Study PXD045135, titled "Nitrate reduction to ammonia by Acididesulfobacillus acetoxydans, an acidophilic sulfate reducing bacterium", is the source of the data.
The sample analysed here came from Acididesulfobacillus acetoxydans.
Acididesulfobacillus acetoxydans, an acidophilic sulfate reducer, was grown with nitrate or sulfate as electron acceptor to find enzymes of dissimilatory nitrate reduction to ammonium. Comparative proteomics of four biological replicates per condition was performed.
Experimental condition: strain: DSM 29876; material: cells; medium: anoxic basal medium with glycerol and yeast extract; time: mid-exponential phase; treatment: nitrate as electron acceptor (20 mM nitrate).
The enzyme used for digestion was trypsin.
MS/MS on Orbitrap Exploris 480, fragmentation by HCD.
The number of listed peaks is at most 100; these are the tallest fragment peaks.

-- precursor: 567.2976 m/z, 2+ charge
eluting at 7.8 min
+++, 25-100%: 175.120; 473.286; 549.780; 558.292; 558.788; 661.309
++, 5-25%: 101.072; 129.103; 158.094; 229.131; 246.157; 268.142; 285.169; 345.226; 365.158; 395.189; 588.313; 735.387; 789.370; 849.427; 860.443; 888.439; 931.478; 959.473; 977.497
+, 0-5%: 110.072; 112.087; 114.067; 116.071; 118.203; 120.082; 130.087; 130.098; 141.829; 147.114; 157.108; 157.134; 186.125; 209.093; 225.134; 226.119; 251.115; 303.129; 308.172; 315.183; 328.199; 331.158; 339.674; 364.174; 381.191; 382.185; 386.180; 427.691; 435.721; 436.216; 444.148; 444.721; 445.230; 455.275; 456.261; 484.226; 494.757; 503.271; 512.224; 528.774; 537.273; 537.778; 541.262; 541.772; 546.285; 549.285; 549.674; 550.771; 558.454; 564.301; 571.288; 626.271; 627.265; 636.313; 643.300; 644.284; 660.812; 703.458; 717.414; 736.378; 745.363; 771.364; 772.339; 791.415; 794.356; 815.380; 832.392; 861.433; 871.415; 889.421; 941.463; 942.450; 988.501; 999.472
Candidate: QRNFDQVAR (99%)
Mods: none | Formula: C47H76N18O15 | Calculated monoisotopic mass: 1132.5738 Da | Precursor error: +6.1 ppm | Cleavages seen: 8 of 8 | Protein match: Ribonuclease TTHA0252 (DEACI_2522, A0A8S0WGF7) | Location: 542-550 | Residues the ladder does not order: none
Fragment matches:
a1: 101.072
Imm-R-NH3: 112.087
Imm-F: 120.082
y1-H2O: 157.108
y1-NH3: 158.094
y1: 175.120
y2-NH3: 229.131
y2: 246.157
b2-NH3: 268.142
b2: 285.169
y3-NH3: 328.199
b5++: 331.158
y3: 345.226
b3-NH3: 382.185
b6-H2O++: 386.180
b6++: 395.189
b7-H2O++: 435.721
b7++: 444.721
y4-H2O: 455.275
y4-NH3: 456.261
y4: 473.286
y8-NH3++: 494.757
y8++: 503.271
b4: 546.285
p-H2O++: 558.292
p-NH3++: 558.788
y5-NH3: 571.288
y5: 588.313
b5-H2O: 643.300
b5-NH3: 644.284
b5: 661.309
y6: 735.387
b6-H2O: 771.364
b6-NH3: 772.339
b6: 789.370
y7-NH3: 832.392
y7: 849.427
a7: 860.443
b7-NH3: 871.415
b7: 888.439
a8: 931.478
b8-H2O: 941.463
b8-NH3: 942.450
b8: 959.473
y8-NH3: 988.501